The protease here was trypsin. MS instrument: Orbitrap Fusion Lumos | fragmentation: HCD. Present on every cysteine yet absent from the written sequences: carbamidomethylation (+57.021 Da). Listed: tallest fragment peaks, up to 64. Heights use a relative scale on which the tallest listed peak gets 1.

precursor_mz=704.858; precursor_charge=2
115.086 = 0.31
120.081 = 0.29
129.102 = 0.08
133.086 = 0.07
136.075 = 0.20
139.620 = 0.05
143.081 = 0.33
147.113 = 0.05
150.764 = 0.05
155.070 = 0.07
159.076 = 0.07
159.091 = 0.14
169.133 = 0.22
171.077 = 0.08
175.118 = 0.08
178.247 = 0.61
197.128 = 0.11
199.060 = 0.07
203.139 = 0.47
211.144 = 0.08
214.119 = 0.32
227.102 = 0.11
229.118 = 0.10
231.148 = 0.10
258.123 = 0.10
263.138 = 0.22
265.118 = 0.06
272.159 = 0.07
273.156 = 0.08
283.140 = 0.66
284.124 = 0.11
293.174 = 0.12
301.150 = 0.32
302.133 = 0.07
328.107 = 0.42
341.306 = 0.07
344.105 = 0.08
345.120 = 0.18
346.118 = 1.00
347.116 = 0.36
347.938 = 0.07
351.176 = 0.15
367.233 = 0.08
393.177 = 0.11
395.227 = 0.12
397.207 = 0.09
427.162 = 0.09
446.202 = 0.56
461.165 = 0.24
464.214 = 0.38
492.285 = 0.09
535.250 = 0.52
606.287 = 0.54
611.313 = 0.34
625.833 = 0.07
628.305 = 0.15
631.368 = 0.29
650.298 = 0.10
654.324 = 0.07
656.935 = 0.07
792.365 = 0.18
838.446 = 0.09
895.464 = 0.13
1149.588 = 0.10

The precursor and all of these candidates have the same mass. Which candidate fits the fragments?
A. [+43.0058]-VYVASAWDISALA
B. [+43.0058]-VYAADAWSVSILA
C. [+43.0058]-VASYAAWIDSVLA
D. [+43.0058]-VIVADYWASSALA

[+43.0058]-VASYAAWIDSVLA, choice C.

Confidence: probable
Fragment annotation: 115.086 [a1]; 136.075 [Imm-Y]; 143.081 [b1]; 159.091 [Imm-W]; 203.139 [y2]; 214.119 [b2]; 273.156 [a3]; 283.140 [b3-H2O]; 284.124 [internal DSV-H2O]; 301.150 [b3]; 302.133 [internal DSV]; 393.177 [internal ASYA]; 446.202 [b4-H2O]; 464.214 [b4]; 535.250 [b5]; 606.287 [b6]; 792.365 [b7]